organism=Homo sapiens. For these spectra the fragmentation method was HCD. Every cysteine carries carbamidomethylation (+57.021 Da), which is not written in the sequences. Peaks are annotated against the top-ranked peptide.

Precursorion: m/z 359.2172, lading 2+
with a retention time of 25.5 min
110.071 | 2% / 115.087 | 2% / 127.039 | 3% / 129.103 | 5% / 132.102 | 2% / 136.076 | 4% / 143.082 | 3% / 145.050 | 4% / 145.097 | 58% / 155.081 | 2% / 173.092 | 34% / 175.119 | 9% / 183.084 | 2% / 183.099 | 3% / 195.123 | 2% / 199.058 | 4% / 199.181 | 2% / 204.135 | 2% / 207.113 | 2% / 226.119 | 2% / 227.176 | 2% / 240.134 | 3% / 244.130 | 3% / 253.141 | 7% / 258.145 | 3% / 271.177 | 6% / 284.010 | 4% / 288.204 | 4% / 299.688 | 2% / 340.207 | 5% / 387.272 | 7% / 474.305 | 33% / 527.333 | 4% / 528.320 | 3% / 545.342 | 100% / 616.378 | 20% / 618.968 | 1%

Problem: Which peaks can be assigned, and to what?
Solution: y1 +R 175.119, y2 +I 288.204, y3 +V 387.272, y4 +S 474.305, y5 +A 545.342, y6 +A 616.378, b2 +TA 173.092, b3 +A 244.130, y2-NH3 271.177, y5-H2O 527.333, y5-NH3 528.320, y6-H2O^2+ 299.688, b2-H2O 155.081, b3-H2O 226.119, a2 145.097, internal-AA-CO 115.087, internal-AA 143.082, internal-ASV-H2O 240.134, internal-ASV 258.145

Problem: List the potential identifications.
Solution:
1. TAASVIR (secure, 98%)

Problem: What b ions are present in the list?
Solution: b2 and b3.

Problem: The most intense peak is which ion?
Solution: m/z 545.342: y5, the last 5 residues (ASVIR), charge 1+.